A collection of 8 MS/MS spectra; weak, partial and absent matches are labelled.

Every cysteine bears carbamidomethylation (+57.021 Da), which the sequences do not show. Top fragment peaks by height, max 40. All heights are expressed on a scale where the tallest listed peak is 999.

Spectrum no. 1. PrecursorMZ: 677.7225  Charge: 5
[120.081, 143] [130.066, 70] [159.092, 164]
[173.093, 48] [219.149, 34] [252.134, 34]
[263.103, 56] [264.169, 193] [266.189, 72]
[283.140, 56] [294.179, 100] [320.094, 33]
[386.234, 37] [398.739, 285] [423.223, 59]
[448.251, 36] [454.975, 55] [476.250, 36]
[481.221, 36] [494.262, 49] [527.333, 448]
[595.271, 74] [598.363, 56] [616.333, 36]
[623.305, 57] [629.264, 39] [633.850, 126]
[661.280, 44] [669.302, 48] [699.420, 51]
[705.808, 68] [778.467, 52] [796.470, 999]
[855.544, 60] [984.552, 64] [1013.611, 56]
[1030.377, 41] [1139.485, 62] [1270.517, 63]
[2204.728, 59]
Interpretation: EAPPVEGDSEGAMWTAVFDEPANSTPTAPGVVR (confidence 0.90)
Assigned peaks:
- 120.081: immonium F
- 159.092: immonium W
- 173.093: a2
- 263.103: int(FD)
- 264.169: y5^2+
- 283.140: int(PAN)
- 398.739: y8^2+
- 423.223: int(PPVE)
- 476.250: b5-H2O
- 494.262: b5
- 527.333: y5
- 595.271: int(PPVEGD)
- 598.363: y6
- 623.305: b6
- 633.850: y13^2+
- 699.420: y7
- 778.467: y8-H2O
- 796.470: y8
- 984.552: y10
- 1139.485: b12
- 1270.517: b13

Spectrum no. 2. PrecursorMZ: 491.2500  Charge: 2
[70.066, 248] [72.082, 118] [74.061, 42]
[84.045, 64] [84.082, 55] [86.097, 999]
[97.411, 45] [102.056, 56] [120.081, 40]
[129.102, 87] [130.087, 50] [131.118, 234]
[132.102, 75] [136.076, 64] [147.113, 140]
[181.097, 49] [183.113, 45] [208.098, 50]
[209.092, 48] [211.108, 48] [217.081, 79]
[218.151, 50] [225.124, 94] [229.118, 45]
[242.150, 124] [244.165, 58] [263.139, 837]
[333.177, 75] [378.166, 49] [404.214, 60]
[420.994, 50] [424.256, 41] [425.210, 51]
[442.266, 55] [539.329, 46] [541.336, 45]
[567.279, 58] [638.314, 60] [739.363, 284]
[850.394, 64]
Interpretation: LQTAYAGEK at M+1 (confidence 0.85); or something else (confidence 0.15)
Assigned peaks:
- 74.061: immonium T
- 84.045: immonium E-H2O
- 84.082: immonium K-NH3
- 86.097: immonium L/I
- 102.056: immonium E
- 129.102: y1-H2O
- 130.087: y1-NH3
- 136.076: immonium Y
- 147.113: y1
- 225.124: b2-NH3
- 242.150: b2
- 333.177: y3
- 404.214: y4
- 425.210: y8-H2O^2+
- 567.279: y5
- 638.314: y6
- 739.363: y7
- 850.394: y8-NH3

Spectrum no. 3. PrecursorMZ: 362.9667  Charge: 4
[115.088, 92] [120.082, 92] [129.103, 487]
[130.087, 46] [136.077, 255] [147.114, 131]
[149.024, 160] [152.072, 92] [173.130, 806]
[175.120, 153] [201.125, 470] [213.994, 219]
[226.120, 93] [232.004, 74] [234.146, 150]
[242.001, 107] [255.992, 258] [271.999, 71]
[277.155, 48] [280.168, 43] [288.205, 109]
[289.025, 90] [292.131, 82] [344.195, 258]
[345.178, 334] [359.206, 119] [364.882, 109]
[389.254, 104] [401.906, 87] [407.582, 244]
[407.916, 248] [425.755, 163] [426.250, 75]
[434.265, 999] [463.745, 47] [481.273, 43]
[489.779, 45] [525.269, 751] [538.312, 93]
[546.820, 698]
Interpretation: N[+0.9840]LKPQPRPQTLR (confidence 0.98)
Assigned peaks:
- 175.120: y1
- 201.125: a2
- 288.205: y2
- 364.882: y9^3+
- 389.254: y3
- 407.582: y10^3+
- 407.916: y10^3+ iso1
- 425.755: y7-NH3^2+
- 434.265: y7^2+
- 489.779: y8-NH3^2+
- 538.312: y9-NH3^2+
- 546.820: y9^2+

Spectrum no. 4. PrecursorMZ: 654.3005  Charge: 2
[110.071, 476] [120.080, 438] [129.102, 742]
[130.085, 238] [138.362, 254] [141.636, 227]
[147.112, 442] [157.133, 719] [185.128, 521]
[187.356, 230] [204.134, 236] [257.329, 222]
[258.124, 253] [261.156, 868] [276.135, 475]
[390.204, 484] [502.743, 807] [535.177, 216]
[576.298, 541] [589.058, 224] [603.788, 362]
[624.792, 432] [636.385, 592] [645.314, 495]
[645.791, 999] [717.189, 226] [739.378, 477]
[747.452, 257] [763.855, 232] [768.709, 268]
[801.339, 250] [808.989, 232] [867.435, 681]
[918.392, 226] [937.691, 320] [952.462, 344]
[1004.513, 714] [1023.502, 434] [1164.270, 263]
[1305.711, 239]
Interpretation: [+42.0106]-NFHQYSVEGGK (confidence 0.99)
Assigned peaks:
- 110.071: immonium H
- 120.080: immonium F
- 129.102: y1-H2O
- 130.085: y1-NH3
- 147.112: y1
- 204.134: y2
- 261.156: y3
- 276.135: a2
- 502.743: y9^2+
- 576.298: y6
- 645.791: precursor-NH3^2+

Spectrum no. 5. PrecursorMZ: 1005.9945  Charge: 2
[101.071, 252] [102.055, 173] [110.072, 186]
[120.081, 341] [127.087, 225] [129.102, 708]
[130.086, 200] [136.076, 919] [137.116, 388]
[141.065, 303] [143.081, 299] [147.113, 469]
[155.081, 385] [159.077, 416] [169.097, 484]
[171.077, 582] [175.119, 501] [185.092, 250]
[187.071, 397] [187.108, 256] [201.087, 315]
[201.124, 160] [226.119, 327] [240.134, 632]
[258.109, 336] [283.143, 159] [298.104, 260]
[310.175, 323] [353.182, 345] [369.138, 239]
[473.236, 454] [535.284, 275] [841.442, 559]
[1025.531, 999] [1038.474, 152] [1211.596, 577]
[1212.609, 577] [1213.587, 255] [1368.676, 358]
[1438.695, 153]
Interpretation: VSAEN[+0.9840]AAGVGEPSPATVYYK (confidence 0.45); or VSAENAAGVGEPSPATVYYK at M+1 (confidence 0.45)
The 1 Da shift has two readings: isotope or deamidation.
Assigned peaks for the first candidate:
- 102.055: immonium E
- 129.102: y1-H2O
- 130.086: y1-NH3
- 136.076: immonium Y
- 147.113: y1
- 169.097: b2-H2O
- 187.108: b2
- 240.134: b3-H2O
- 258.109: int(N[+0.9840]AA)
- 310.175: y2
- 353.182: int(PSPA)
- 473.236: y3
- 841.442: y7
- 1025.531: y9
- 1211.596: y11
- 1212.609: y11 iso1
- 1438.695: y14

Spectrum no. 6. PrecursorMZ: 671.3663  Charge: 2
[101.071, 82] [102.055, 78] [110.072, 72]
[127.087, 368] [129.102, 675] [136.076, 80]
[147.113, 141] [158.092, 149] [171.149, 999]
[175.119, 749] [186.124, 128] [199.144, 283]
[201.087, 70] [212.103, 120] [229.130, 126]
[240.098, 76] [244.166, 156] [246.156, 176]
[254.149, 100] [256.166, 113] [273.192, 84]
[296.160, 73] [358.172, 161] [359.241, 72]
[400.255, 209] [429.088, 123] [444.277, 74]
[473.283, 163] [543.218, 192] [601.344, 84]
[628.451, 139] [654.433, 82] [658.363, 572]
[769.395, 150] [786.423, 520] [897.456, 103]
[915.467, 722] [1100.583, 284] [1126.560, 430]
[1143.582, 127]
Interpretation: [+43.0058]-VVGKEQGQNLAR (confidence 0.80); or VVGK[+43.0058]EQGQNLAR (confidence 0.20)
The fragments leave the site open.
Assigned peaks for the first candidate:
- 101.071: immonium Q
- 102.055: immonium E
- 158.092: y1-NH3
- 175.119: y1
- 186.124: int(GK)
- 229.130: y2-NH3
- 246.156: y2
- 359.241: y3
- 473.283: y4
- 601.344: y5
- 658.363: y6
- 769.395: y7-NH3
- 786.423: y7
- 897.456: y8-H2O
- 915.467: y8
- 1100.583: y10

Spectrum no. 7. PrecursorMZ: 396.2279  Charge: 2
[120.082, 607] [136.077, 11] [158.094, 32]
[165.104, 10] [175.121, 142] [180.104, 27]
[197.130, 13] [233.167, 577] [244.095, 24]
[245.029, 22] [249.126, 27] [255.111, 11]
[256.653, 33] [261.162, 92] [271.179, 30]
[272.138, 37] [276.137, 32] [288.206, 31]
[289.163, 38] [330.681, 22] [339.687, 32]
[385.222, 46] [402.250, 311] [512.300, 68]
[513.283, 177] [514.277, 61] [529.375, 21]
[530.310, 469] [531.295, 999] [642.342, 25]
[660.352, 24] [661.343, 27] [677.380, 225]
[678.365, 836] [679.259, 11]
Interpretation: LFQ[+0.9840]LNR (confidence 0.95)
Assigned peaks:
- 120.082: immonium F
- 158.094: y1-NH3
- 175.121: y1
- 233.167: a2
- 261.162: b2
- 272.138: y2-NH3
- 289.163: y2
- 339.687: y5^2+
- 385.222: y3-NH3
- 402.250: y3
- 513.283: y4-H2O
- 531.295: y4
- 661.343: y5-NH3
- 678.365: y5

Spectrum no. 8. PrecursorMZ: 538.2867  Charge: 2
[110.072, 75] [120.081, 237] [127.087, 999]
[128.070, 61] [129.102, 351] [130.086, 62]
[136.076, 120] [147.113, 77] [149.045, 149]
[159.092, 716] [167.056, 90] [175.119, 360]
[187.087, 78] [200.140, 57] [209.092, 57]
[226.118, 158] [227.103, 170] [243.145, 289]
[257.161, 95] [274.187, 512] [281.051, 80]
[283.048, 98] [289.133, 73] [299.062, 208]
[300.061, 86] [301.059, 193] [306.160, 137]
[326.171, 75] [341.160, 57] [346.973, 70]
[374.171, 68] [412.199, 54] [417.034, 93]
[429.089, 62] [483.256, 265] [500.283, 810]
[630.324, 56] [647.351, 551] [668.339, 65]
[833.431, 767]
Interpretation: [+43.0058]-AKWFPEVR (confidence 0.99)
Assigned peaks:
- 120.081: immonium F
- 159.092: immonium W
- 175.119: y1
- 209.092: int(PE-H2O)
- 226.118: b2-NH3
- 227.103: int(PE)
- 243.145: b2
- 257.161: y2-NH3
- 274.187: y2
- 326.171: int(PEV)
- 374.171: int(FPE)
- 412.199: b3-NH3
- 483.256: y4-NH3
- 500.283: y4
- 630.324: y5-NH3
- 647.351: y5
- 833.431: y6

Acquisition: Sample organism: Homo sapiens. Protease used: trypsin. The method of fragmentation was HCD.